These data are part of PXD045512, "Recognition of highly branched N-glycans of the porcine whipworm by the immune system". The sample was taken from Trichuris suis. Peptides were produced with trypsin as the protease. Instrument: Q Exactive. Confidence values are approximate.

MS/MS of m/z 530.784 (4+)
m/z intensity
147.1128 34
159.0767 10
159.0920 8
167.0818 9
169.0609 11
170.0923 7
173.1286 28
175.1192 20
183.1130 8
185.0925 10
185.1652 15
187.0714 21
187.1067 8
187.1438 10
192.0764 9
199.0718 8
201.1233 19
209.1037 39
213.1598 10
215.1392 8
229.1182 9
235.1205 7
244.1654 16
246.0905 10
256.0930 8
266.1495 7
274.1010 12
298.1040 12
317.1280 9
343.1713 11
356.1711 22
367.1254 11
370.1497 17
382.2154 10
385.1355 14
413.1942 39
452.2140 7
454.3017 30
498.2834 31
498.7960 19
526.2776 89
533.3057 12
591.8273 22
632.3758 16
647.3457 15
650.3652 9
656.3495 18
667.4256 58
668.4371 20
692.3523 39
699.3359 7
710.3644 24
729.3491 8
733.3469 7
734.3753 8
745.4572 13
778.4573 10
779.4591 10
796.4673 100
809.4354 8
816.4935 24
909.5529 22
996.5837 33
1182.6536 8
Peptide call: AHFGLPSVEGESIEGRPPIK
Assignment confidence: 99%
Other candidates: nothing close
Matched intensity: 71%; Backbone bonds with an ion: 13 of 19; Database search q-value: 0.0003; Taxon: Trichuris suis; Precursor neutral mass: 2119.107 Da; Order not fixed by the main ion series: A1-H2, P6-S7, G10-E11, G15-R16, P17-I19
Matched peaks:
147.1128 → y1
159.0767 → internal EG-CO
167.0818 → internal PS-H2O
169.0609 → internal EG-H2O
173.1286 → internal SI-CO
183.1130 → internal SI-H2O
185.0925 → internal PS
187.0714 → internal EG
187.1067 → internal SV
201.1233 → internal SI
209.1037 → b2
229.1182 → internal VE
256.0930 → internal GES-H2O
274.1010 → internal GES
343.1713 → internal EGR
356.1711 → b3
413.1942 → b4
454.3017 → y4
498.2834 → a5
498.7960 → y9(2+)
526.2776 → b5
591.8273 → y11(2+)
647.3457 → y12-H2O(2+)
656.3495 → y12(2+)
667.4256 → y6
692.3523 → b7-H2O
710.3644 → b7
778.4573 → y7-H2O
779.4591 → y7-H2O isotope
796.4673 → y7
809.4354 → b8
909.5529 → y8
996.5837 → y9
1182.6536 → y11